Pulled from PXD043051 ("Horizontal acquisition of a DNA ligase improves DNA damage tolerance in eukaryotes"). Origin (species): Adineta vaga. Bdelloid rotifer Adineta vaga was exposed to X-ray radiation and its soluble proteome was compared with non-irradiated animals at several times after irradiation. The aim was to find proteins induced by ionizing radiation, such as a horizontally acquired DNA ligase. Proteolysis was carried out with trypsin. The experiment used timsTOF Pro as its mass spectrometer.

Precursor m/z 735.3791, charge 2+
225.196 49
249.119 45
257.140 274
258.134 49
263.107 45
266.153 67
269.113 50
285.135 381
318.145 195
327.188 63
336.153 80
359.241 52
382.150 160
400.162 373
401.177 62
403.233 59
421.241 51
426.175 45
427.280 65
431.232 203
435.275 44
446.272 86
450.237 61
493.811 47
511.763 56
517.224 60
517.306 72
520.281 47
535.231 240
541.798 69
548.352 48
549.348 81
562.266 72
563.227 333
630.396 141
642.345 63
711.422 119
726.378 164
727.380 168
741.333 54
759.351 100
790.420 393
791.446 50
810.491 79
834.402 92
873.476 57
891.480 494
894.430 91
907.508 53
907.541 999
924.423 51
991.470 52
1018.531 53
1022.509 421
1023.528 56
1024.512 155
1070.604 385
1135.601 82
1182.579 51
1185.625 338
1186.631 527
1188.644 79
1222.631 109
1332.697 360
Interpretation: HFDYPVYLFLR
Probability correct: 99%
Precursor mass error: -4.5 ppm
Bonds covered: 9 of 10
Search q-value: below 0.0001
Neutral mass: 1468.744 Da
Order not fixed by the main ion series: L10-R11
Fragment annotation: 257.140 is a2, 285.135 is b2, 382.150 is b3-H2O, 400.162 is b3, 435.275 is y3, 535.231 is a4, 548.352 is y4, 563.227 is b4, 711.422 is y5, 726.378 is precursor-H2O++, 741.333 is b6-H2O, 759.351 is b6, 810.491 is y6, 907.541 is y7, 1070.604 is y8, 1182.579 is b9, 1185.625 is y9, 1332.697 is y10